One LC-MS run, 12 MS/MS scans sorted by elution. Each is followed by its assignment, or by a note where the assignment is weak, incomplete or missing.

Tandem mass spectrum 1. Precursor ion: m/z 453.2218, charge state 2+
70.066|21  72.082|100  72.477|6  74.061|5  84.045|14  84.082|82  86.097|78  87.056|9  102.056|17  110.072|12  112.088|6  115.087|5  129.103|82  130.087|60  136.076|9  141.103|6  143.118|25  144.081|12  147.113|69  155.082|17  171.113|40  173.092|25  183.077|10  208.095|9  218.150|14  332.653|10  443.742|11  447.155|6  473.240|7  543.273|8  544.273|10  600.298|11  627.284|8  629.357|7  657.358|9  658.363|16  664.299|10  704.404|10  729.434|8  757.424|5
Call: VAAPM(ox)SDAK, probable
Mods: oxidation on M5; Intensity explained: 61%; Source protein: Large ribosomal subunit protein bL25 (rplY, A0A0K2G7Z5); Precursor neutral mass: 904.429 Da; Cleavage: one end was not made by the enzyme
Fragment ions: imm V (72.082), y1-H2O (129.103), imm K-NH3 (84.082), y1 (147.113), y1-NH3 (130.087), b2 (171.113), a2 (143.118), imm P (70.066), y2 (218.150), y6-CH4SO (600.298), y6 (664.299), y6^2 (332.653), int. PM(ox)SD (447.155)

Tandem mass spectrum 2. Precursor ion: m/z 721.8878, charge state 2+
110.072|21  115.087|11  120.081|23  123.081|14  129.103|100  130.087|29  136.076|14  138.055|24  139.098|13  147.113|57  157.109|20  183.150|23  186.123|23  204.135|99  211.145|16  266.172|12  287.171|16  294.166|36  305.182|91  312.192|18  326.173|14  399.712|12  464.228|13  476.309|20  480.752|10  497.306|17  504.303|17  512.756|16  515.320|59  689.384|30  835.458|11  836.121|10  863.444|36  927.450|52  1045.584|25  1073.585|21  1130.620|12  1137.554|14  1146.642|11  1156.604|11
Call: RHPIM(ox)FEPLTGK via the M+1 peak, confident
Mods: oxidation on M5; Intensity explained: 77%; Source protein: Plastocyanin-like domain-containing protein (NITMOv2_3660, A0A0K2GHG0); Precursor neutral mass: 1441.761 Da (M+1 peak)
Fragment ions: y1-H2O (129.103), y2 (204.135), y3 (305.182), y5 (515.320), y1 (147.113), b7 (927.450), b2 (294.166), prec-CH4SO^2 (689.384), y1-NH3 (130.087), y2-H2O (186.123), imm F (120.081), int. PI-CO (183.150), b9-CH4SO (1073.585), imm H (110.072), a4 (476.309), int. PLT (312.192), y5-H2O (497.306), b4 (504.303), y3-H2O (287.171), int. PI (211.145), b8^2 (512.756), b7^2 (464.228), b6^2 (399.712), a2 (266.172)

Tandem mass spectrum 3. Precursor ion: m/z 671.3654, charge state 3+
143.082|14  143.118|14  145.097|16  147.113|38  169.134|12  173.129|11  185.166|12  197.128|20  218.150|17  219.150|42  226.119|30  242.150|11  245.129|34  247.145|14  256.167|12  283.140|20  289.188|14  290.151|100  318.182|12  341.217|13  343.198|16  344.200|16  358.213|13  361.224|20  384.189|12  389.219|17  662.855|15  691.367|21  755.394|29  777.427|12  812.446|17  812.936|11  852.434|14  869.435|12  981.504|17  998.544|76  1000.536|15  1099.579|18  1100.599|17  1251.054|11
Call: AAFVLGAGPQTPAERQQAAK via the M+1 peak, confident
Mods: none; Intensity explained: 70%; Source protein: Peptidase C14 caspase domain-containing protein (NITMOv2_3180, A0A0K2GFF4); Precursor neutral mass: 2011.074 Da (M+1 peak)
Fragment ions: b3 (290.151), y9 (998.544), int. FV-CO (219.150), y1 (147.113), int. PQ (226.119), y15^2 (755.394), y13^2 (691.367), a4 (361.224), int. GPQ (283.140), y10 (1099.579), y2 (218.150), y7-H2O (812.446), b4 (389.219), y9-NH3 (981.504), y3^2 (145.097), y12^2 (662.855), int. FV (247.145), b2 (143.082), y3 (289.188), int. VLGA (341.217), int. AFV (318.182), int. GPQT (384.189), int. LGA (242.150)

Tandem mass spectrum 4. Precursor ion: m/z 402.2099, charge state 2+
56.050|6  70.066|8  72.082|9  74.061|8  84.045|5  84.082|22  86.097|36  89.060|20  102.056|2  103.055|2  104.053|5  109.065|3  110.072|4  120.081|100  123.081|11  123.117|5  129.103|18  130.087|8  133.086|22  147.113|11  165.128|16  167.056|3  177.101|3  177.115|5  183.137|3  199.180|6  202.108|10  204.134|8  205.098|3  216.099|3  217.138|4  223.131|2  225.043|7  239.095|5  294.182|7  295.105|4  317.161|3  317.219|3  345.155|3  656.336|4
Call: FGGTFFK, likely
Precursor neutral mass: 802.405 Da
Fragment ions: imm F (120.081), imm K-NH3 (84.082), y1-H2O (129.103), y1 (147.113), y1-NH3 (130.087), imm T (74.061), y2 (294.182), y6 (656.336), b2 (205.098), b4-H2O (345.155), int. GGT (216.099), a2 (177.101)

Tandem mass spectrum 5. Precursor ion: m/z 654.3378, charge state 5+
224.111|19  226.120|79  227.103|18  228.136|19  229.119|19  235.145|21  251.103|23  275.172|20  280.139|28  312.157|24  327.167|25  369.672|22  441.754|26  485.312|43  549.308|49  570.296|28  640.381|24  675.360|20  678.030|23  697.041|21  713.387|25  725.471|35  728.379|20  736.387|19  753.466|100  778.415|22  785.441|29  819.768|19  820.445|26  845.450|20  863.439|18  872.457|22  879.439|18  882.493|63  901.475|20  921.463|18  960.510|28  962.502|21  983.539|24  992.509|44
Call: unassigned
Precursor neutral mass: 3266.653 Da

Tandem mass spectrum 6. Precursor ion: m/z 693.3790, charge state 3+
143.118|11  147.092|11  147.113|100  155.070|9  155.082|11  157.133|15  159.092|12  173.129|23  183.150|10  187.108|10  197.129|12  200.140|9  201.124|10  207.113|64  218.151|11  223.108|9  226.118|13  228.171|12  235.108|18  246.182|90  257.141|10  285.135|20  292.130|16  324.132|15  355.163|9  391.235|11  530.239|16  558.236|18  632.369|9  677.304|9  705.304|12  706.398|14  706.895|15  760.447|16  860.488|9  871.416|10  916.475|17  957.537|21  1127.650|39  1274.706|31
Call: SFGEHFGITTARVVLTDVK via the M+1 peak, probable
Mods: none; Intensity explained: 56%; Source protein: BFN domain-containing protein (NITMOv2_1763, A0A0K2GB60); Precursor neutral mass: 2077.115 Da (M+1 peak)
Fragment ions: y1 (147.113), y2 (246.182), a2 (207.113), int. HF (285.135), b5 (558.236), b2 (235.108), b17^2 (916.475), y14^2 (760.447), b3 (292.130), a5 (530.239), int. GEH (324.132), y2-H2O (228.171), b6 (705.304), int. HF-CO (257.141), a6 (677.304)

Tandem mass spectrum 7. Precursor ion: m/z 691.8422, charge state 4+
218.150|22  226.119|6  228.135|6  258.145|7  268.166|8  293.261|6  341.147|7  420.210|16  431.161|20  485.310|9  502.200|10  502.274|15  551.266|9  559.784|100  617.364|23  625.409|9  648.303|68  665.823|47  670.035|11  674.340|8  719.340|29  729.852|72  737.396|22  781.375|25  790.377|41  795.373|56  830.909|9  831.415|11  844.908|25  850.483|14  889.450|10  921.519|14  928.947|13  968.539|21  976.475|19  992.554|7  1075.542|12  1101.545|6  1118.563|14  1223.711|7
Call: REGIRYLDDPDQMVVSVAAPMSDAK via the M+1 peak, confident
Mods: none; Intensity explained: 73%; Source protein: Large ribosomal subunit protein bL25 (rplY, A0A0K2G7Z5); Precursor neutral mass: 2763.340 Da (M+1 peak)
Fragment ions: b9^2 (559.784), b12^2 (729.852), y6 (648.303), b13^2 (795.373), b11^2 (665.823), y8 (790.377), y7 (719.340), b14^2 (844.908), y2 (218.150), int. PMSD (431.161), y10 (976.475), y4 (420.210), b8^2 (502.274), b9 (1118.563), b16-H2O^2 (928.947), y11 (1075.542), int. PMSDA (502.200), y9 (889.450), b9-NH3^2 (551.266), int. PDQ (341.147), int. SVA (258.145)

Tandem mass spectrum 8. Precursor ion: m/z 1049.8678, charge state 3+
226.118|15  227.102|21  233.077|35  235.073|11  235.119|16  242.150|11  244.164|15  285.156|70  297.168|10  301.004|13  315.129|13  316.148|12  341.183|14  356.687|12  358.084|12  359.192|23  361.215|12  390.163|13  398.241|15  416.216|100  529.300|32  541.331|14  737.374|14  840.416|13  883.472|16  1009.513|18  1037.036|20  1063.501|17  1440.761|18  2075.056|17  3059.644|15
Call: VANLYDM(ox)IHPNALDNMTVRSVFVIGPDK via the M+2 peak, possible
Precursor neutral mass: 3146.582 Da (M+2 peak)
Fragment ions: y4 (416.216), b3 (285.156), y5 (529.300), y3 (359.192), y19^2 (1037.036), b9-CH4SO (1009.513), int. HP (235.119), b4 (398.241), y3-H2O (341.183)

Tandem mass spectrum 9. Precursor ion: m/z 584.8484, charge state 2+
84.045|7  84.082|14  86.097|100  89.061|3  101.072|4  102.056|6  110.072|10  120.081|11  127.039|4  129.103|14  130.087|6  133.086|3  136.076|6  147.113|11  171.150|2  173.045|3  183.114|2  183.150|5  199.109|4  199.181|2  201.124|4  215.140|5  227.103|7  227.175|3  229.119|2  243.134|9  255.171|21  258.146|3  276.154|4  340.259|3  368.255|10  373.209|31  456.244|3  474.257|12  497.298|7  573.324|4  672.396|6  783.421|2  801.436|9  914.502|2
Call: (fo)-ILLEVVTPEK, probable
Mods: formylation on the N-terminus; Intensity explained: 85%; Source protein: ATP synthase epsilon chain (atpC, A0A0K2G708); Precursor neutral mass: 1167.682 Da
Fragment ions: imm L/I (86.097), y3 (373.209), b2 (255.171), imm K-NH3 (84.082), y1-H2O (129.103), y4 (474.257), y1 (147.113), b3 (368.255), int. LE (243.134), y7 (801.436), b4 (497.298), int. PE (227.103), imm E-H2O (84.045), imm E (102.056), y1-NH3 (130.087), y6 (672.396), int. LE-CO (215.140), int. VT (201.124), y5 (573.324), y2 (276.154), int. TP (199.109), a2 (227.175), y2-H2O (258.146), y4-H2O (456.244), a3 (340.259), y7-H2O (783.421), int. EV (229.119), int. VT-H2O (183.114)

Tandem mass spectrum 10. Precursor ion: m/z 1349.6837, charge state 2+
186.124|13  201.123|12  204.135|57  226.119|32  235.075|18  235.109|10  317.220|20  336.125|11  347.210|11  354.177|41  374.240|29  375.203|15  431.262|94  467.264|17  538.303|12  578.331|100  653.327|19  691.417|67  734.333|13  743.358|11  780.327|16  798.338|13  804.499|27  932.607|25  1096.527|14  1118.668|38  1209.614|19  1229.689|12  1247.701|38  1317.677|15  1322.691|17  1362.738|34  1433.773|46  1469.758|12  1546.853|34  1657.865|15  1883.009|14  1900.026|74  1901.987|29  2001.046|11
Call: LDFSSM(ox)TPQQLADEGEKIIFGGIGK via the M+1 peak, confident
Mods: oxidation on M6; Intensity explained: 86%; Source protein: Putative dihem cytochrome c (NITMOv2_3642, A0A0K2GGR8); Precursor neutral mass: 2697.353 Da (M+1 peak)
Fragment ions: y6 (578.331), y5 (431.262), y18 (1900.026), y7 (691.417), y2 (204.135), y14 (1433.773), int. PQQ (354.177), y12 (1247.701), y11 (1118.668), y13 (1362.738), y15 (1546.853), int. PQ (226.119), y4 (374.240), y8 (804.499), y9 (932.607), y3 (317.220), int. PQQLAD (653.327), int. SM(ox) (235.075), int. PQQL (467.264), b7-H2O (780.327), int. IFGG (375.203), y18-NH3 (1883.009), b7 (798.338), y2-H2O (186.124), b7-CH4SO (734.333), int. PQQLA (538.303), a2 (201.123), y12-H2O (1229.689), int. SM(ox)T (336.125), int. FS (235.109)

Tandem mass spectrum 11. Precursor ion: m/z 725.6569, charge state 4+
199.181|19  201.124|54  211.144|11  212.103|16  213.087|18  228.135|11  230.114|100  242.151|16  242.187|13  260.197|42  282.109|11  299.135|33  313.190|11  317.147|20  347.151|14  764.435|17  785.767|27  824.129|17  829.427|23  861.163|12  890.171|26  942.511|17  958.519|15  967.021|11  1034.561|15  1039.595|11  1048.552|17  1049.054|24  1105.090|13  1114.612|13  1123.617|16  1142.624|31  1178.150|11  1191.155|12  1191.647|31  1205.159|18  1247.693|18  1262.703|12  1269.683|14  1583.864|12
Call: TQSLLPAERFLDLLVDRIGYSSYLK via the M+2 peak, possible
Precursor neutral mass: 2898.598 Da (M+2 peak)
Fragment ions: b2 (230.114), int. SL (201.124), y2 (260.197), b3-H2O (299.135), b20-NH3^2 (1142.624), y20^3 (785.767), y23^3 (890.171), b3 (317.147), b2-NH3 (213.087), y16-H2O^2 (942.511), b2-H2O (212.103), y2-H2O (242.187), y22^3 (861.163), y20^2 (1178.150), int. LP (211.144)

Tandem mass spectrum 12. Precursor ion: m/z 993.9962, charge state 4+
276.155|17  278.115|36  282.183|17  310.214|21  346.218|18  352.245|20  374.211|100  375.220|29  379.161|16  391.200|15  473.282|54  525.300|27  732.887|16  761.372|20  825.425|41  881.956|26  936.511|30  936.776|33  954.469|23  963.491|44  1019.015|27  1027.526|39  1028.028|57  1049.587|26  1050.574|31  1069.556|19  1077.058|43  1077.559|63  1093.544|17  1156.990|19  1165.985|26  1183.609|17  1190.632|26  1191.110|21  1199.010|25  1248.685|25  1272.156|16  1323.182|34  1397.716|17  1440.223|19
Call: M(ox)LLVIDNYDSFTYN(deam)LVQYLGELGEDVRVYRNDK via the M+1 peak, possible; else M(ox)LLVIDNYDSFTYNLVQYLGELGEDVRVYRNDK via the M+2 peak, unlikely; else M(ox)LLVIDN(deam)YDSFTYNLVQYLGELGEDVRVYRNDK via the M+1 peak, unlikely
Source protein: Aminodeoxychorismate synthase, subunit II (pabA, A0A0K2GDM0); Precursor neutral mass: 3971.956 Da (M+1 peak)
Fragment ions (first sequence): b3 (374.211), y18^2 isotope (1077.559), y17^2 isotope (1028.028), b4 (473.282), y16^2 (963.491), y18^2 (1077.058), y14^2 (825.425), y17^2 (1027.526), int. NY (278.115), y22^2 (1323.182), y8^2 (525.300), y17-NH3^2 (1019.015), y15^2 (881.956), y8 (1049.587), y16-H2O^2 (954.469), y20^2 (1191.110), b3-CH4SO (310.214), y24^2 (1440.223), a3 (346.218), b9 (1093.544), int. VQY (391.200)

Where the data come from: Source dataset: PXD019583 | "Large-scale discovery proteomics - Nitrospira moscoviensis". Sample from Nitrospira moscoviensis. Conditions of this sample: strain: M-1; genome: NZ_CP011801.1; material: cells; medium: NOB mineral salts medium with nitrite; setting: membrane bioreactor, steady state; extract: membrane protein fraction (DDM solubilised). The enzyme used for digestion was trypsin. Instrument of acquisition: Q Exactive.